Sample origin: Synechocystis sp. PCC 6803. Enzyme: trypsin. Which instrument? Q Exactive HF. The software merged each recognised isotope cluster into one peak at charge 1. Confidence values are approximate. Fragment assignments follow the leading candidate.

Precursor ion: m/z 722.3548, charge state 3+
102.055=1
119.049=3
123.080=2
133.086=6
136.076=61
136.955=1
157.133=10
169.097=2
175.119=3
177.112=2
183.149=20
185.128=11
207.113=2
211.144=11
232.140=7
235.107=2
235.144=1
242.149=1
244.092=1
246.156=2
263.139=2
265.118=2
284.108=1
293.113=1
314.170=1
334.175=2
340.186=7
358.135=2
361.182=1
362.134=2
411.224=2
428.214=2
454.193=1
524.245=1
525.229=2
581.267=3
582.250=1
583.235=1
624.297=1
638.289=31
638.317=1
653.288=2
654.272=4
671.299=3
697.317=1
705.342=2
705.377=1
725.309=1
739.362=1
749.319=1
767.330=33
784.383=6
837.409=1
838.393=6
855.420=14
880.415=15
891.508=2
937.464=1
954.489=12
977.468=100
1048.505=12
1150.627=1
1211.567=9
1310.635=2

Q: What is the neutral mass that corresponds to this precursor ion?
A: 2164.043 Da; that is (m/z − 1.00728) times 3.

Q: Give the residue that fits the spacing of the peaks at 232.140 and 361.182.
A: For a gap of 129.042, the match is glutamate (E), with residue mass 129.043.

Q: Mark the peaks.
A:
- 175.12: y1+ +R
- 232.14: y2+ +G
- 361.18: y3+ +E
- 524.25: y4+ +Y
- 581.27: y5+ +G
- 638.29: y6+ +G
- 767.33: y7+ +E
- 880.42: y8+ +L
- 977.47: y9+ +P
- 1048.51: y10+ +A
- 1211.57: y11+ +Y
- 1310.64: y12+ +V
- 185.13: b2+ +AL
- 314.17: b3+ +E
- 428.21: b4+ +N
- 671.30: b7+ +DGA
- 784.38: b8+ +L
- 855.42: b9+ +A
- 954.49: b10+ +V
- 749.32: y7-H2O+
- 739.36: y14-NH3++
- 525.23: b5-H2O+
- 582.25: b6-H2O+
- 583.24: b6-NH3+
- 653.29: b7-H2O+
- 654.27: b7-NH3+
- 837.41: b9-H2O+
- 838.39: b9-NH3+
- 937.46: b10-NH3+
- 157.13: a2+
- 169.10: int AP
- 183.15: int PL-CO
- 207.11: int YA-CO
- 211.14: int PL
- 235.11: int YA
- 235.14: int VY-CO
- 242.15: int GAL
- 244.09: int EN
- 263.14: int VY
- 265.12: int YE-CO
- 293.11: int YE
- 334.18: int AVY
- 340.19: int PLE
- 358.14: int NDGA
- 411.22: int APLE
- 102.06: imm E
- 136.08: imm Y

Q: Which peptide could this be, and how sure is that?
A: ALENDGALAVYAPLEGGYEGR
How sure: 99%

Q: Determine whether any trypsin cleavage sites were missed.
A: No missed cleavages.